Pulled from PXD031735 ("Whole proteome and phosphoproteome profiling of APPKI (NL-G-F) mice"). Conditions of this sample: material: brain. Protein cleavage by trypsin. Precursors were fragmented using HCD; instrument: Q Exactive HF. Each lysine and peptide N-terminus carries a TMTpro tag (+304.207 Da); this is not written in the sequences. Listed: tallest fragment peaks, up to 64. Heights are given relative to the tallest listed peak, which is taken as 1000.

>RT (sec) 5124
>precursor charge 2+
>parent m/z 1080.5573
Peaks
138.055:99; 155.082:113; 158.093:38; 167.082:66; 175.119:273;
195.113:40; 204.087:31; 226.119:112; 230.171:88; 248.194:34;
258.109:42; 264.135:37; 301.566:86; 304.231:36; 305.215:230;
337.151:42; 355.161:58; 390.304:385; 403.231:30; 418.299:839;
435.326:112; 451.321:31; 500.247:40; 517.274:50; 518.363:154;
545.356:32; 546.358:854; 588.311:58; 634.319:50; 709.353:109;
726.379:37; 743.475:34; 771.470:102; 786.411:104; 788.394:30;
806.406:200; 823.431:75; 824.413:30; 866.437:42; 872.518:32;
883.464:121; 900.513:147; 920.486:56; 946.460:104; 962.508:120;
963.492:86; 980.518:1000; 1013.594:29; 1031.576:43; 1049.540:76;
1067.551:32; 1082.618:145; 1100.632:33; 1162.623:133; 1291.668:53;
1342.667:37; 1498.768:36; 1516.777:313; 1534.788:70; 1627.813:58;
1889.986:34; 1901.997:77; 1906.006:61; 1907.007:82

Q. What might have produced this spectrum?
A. LQPQEIS(+79.97)PPPTANLDR 99%

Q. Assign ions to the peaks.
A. y_1 = 175.119 | y_3 = 403.231 | y_4 = 517.274 | y_5 = 588.311 | y_7 = 786.411 | y_8 = 883.464 | y_9 = 980.518 | b_1 = 418.299 | b_2 = 546.358 | b_4 = 771.470 | b_5 = 900.513 | b_6 = 1013.594 | y_1-NH3 = 158.093 | y_4-NH3 = 500.247 | y_8-NH3 = 866.437 | y_9-H2O = 962.508 | y_9-NH3 = 963.492 | y_10-H3PO4 = 1049.540 | y_11-H3PO4 = 1162.623 | y_12-H3PO4 = 1291.668 | y_14-H3PO4 = 1516.777 | b_7-H3PO4 = 1082.618 | a_1 = 390.304 | a_2 = 518.363 | a_4 = 743.475 | a_5 = 872.518 | parent-H3PO4++ = 1031.576 | int PP = 195.113 | int QP = 226.119 | int QE = 258.109 | int PQE-H2O = 337.151 | int PQE = 355.161 | whole tag = 305.215